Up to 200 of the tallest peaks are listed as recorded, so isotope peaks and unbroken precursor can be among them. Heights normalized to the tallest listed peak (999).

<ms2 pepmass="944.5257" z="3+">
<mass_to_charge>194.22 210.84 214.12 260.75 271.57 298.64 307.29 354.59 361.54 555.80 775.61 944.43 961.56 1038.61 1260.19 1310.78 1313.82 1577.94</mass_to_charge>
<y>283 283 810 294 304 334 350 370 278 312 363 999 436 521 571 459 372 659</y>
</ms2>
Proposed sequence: VNVTEVNGDNVLGPIHVITTVVSSLVR, weak
Precursor neutral mass: 2830.555 Da
Fragment matches: 214.12 b2 | 961.56 y9 | 1038.61 y20++ | 1260.19 y24++ | 1310.78 y12 | 1577.94 y15

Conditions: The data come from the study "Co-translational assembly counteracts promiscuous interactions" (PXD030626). Sample source (organism): Saccharomyces cerevisiae. Conditions of this sample: material: affinity pull-down eluate. The protease used was trypsin. Recorded on Orbitrap Fusion Lumos. Fragments with a clear isotope pattern were recalculated as singly charged ions.